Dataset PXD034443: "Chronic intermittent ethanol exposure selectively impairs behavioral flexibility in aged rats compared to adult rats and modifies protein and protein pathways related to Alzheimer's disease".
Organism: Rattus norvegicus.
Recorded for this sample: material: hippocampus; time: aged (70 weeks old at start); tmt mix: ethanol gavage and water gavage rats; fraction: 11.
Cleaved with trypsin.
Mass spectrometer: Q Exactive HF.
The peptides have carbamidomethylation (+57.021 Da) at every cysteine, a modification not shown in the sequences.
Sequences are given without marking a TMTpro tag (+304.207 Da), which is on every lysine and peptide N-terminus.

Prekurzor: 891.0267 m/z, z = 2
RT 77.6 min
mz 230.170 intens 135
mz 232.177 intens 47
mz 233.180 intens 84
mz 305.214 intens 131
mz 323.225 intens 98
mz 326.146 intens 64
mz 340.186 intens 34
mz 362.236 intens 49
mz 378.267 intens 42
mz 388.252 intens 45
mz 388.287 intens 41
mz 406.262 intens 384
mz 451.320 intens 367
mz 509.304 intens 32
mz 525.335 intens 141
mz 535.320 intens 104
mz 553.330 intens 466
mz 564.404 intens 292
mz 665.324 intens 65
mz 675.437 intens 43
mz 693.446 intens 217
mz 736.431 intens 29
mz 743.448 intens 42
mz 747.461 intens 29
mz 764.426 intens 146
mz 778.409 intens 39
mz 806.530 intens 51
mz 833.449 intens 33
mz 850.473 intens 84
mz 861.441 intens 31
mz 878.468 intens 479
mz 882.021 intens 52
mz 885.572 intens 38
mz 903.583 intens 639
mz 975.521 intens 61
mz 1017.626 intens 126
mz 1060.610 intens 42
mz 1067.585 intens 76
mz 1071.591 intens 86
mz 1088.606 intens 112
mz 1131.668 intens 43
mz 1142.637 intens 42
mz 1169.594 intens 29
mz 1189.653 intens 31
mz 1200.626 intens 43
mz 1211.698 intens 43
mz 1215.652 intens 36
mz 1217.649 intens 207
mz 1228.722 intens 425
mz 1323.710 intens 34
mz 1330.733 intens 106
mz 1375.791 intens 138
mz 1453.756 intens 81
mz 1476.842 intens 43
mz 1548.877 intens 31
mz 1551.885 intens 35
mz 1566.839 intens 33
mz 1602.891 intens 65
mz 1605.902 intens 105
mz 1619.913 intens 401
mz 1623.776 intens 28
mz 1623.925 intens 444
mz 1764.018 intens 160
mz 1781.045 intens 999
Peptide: TFPNNPLELK
Conf.: 99%
Not ruled out: n/a
Calculated mass: 1780.0380 Da; Error: +0.5 ppm; Share of listed intensity explained: 72%; Bonds covered: 9 of 9; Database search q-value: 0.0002
What each peak is: 451.320: y1, 564.404: y2, 693.446: y3, 806.530: y4, 903.583: y5, 1017.626: y6, 1131.668: y7, 1228.722: y8, 1375.791: y9, 406.262: b1, 553.330: b2, 764.426: b4, 878.468: b5, 975.521: b6, 1088.606: b7, 1217.649: b8, 1330.733: b9, 675.437: y3-18, 885.572: y5-18, 1211.698: y8-17, 535.320: b2-18, 861.441: b5-17, 1200.626: b8-17, 378.267: a1, 525.335: a2, 736.431: a4, 850.473: a5, 1060.610: a7, 1189.653: a8, 882.021: precursor-18^2, 1781.045: precursor, 326.146: internal PNN, 340.186: internal PLE, 665.324: internal PNNPLE, 305.214: cleaved tag